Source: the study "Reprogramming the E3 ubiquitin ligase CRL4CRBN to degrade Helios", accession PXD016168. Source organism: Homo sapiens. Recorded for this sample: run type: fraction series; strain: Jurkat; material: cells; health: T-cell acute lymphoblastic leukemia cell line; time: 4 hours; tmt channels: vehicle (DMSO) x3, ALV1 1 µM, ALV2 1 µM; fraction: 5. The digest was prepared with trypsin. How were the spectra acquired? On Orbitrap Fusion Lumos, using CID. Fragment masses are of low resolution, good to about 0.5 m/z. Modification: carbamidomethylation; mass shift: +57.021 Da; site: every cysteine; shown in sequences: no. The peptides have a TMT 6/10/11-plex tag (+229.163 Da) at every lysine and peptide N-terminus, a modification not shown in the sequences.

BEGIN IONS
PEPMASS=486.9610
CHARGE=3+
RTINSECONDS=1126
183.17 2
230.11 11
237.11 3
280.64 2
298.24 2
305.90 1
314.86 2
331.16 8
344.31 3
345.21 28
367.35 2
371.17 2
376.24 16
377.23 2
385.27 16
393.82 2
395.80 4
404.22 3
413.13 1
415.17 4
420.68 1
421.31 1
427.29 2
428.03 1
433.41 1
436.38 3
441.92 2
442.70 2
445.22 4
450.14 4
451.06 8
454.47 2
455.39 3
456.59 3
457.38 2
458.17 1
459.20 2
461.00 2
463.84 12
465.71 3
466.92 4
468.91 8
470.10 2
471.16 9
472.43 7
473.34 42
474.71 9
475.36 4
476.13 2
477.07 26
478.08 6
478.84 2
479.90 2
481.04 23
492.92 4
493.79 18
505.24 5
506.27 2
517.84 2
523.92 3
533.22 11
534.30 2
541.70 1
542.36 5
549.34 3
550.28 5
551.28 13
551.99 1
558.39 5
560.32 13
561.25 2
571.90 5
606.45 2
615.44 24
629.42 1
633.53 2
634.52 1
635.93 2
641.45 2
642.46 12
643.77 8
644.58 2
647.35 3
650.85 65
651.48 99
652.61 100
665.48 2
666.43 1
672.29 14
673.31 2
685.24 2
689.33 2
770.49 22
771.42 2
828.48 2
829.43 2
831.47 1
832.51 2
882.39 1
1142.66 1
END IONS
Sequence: SSERPLSPK
Probability correct: 0.99
Chemical formula: C58[13C]8H113N15[15N]2O19
Monoisotopic mass: 1457.8608 Da
Matched intensity: 29%
Protein: Rho guanine nucleotide exchange factor 6 (ARHGEF6, Q15052)
Position in protein: 219-227
Species: Homo sapiens
Observed mass: 1457.861 Da
Order taken from the database: P5-L6
Assigned peaks: 376.24 [y1], 473.34 [y2], 237.11 [y2(2+)], 560.32 [y3], 280.64 [y3(2+)], 770.49 [y5], 463.84 [y6(2+)], 571.90 [y8(2+)], 404.22 [b2], 533.22 [b3], 689.33 [b4], 345.21 [b4(2+)], 450.14 [b6(2+)], 493.79 [b7(2+)], 672.29 [b4-17], 505.24 [a3], 481.04 [precursor-18(3+)], 377.23 [y1 isotope], 534.30 [b3 isotope], 561.25 [y3 isotope], 771.42 [y5 isotope]